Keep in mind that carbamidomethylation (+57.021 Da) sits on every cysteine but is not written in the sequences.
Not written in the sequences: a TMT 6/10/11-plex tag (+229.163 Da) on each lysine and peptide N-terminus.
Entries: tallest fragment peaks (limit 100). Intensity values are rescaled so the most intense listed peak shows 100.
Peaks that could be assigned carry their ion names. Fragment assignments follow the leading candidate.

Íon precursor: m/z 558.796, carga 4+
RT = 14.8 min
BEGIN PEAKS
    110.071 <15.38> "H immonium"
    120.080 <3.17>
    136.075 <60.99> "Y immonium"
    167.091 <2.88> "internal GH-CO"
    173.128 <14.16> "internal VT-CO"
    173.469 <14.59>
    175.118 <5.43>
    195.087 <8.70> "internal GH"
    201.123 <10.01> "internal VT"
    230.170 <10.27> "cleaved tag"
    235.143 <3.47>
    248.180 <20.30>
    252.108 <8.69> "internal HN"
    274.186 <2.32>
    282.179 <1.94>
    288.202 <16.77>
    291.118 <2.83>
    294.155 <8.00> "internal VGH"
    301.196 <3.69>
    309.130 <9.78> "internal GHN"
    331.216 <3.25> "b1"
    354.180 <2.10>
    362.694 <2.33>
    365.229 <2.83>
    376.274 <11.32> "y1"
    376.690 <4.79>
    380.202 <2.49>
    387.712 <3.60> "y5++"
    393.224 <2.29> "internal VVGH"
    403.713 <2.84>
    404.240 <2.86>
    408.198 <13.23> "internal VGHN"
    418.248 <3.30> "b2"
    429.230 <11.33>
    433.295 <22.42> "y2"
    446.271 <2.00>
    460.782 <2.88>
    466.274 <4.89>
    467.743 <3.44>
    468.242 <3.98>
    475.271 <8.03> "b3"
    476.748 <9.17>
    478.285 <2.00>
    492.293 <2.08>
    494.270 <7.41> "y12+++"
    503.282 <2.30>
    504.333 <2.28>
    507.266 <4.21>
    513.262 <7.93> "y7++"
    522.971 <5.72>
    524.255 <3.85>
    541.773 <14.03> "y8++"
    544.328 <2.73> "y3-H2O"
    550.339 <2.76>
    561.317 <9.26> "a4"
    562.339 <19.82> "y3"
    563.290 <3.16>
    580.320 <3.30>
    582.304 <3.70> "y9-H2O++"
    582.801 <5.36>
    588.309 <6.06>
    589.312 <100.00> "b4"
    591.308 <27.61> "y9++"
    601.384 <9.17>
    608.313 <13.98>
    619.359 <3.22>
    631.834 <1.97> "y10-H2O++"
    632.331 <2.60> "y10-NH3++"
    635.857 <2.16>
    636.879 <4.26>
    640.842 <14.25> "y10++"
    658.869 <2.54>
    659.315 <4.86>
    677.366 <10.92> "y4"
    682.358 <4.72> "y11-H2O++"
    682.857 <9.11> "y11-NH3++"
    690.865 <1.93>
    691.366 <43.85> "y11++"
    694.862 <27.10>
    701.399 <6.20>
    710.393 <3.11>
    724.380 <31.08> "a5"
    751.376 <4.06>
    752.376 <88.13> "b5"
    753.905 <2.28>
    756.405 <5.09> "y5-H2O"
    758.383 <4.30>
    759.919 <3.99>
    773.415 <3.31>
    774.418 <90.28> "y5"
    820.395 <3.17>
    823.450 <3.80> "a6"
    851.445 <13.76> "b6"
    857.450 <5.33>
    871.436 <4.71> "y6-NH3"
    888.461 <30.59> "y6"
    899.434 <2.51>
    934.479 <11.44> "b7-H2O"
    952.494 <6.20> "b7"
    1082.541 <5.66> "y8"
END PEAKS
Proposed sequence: TSGNYVTVVGHNPDEGK (0.99)
Calculated mass: 2231.1588 Da; Matched intensity: 74%; Order not fixed by the main ion series: none

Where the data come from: The sample comes from Thermochaetoides thermophila. Sample conditions: strain: CGMCC 3.17990; material: mycelium; medium: CCM medium; time: 3 days growth; temperature: 30, 50 and 55 °C mixed in one TMT set; fraction: 14. Protein cleavage by trypsin. MS2 spectra: HCD, acquired on Q Exactive Plus.